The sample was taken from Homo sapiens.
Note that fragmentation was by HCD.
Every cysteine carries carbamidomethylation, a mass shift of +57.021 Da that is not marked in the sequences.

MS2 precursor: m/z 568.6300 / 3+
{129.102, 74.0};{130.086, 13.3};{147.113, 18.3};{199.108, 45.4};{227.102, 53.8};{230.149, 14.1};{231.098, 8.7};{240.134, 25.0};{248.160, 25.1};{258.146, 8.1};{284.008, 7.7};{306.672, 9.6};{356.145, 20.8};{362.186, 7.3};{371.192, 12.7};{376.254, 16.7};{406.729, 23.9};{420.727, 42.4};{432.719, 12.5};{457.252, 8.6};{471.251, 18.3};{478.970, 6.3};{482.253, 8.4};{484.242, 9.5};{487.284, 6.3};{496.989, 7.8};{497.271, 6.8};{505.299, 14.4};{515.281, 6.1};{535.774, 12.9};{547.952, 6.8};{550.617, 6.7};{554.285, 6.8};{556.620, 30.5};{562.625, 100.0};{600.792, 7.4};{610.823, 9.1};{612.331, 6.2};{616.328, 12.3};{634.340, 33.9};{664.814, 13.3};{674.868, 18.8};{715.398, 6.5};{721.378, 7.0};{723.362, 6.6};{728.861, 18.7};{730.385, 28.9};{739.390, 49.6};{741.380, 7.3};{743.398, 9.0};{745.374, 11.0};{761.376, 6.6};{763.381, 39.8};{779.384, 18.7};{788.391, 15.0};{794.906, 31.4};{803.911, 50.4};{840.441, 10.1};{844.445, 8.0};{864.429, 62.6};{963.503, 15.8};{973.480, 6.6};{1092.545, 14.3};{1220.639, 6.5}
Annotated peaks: 147.11 y1 | 248.16 y2 | 376.25 y3 | 505.30 y4 | 634.34 y5 | 763.38 y6 | 864.43 y7 | 432.72 y7++ | 963.50 y8 | 482.25 y8++ | 1092.55 y9 | 1220.64 y10 | 610.82 y10++ | 674.87 y11++ | 739.39 y12++ | 803.91 y13++ | 227.10 b2 | 356.15 b3 | 484.24 b4 | 612.33 b5 | 306.67 b5++ | 741.38 b6 | 371.19 b6++ | 840.44 b7 | 420.73 b7++ | 471.25 b8++ | 535.77 b9++ | 664.81 b11++ | 728.86 b12++ | 779.38 b13++ | 129.10 y1-H2O | 130.09 y1-NH3 | 230.15 y2-H2O | 487.28 y4-H2O | 616.33 y5-H2O | 745.37 y6-H2O | 730.39 y12-H2O++ | 794.91 y13-H2O++ | 723.36 b6-H2O | 362.19 b6-H2O++ | 199.11 a2 | 562.63 precursor-H2O+++ | 231.10 int. TE | 240.13 int. EK-H2O | 258.15 int. EK | 515.28 int. EEKK
Candidate: PEEKKEVTEEEKTK (confident, 99%)
Modified residues: none; Calculated mass: 1702.8625 Da; Explained intensity: 86%; Cleavages seen: 13 of 13; Source protein: Histone deacetylase 1 (HDAC1, Q13547); Protein positions: 453-466; Order not shown by the fragments: none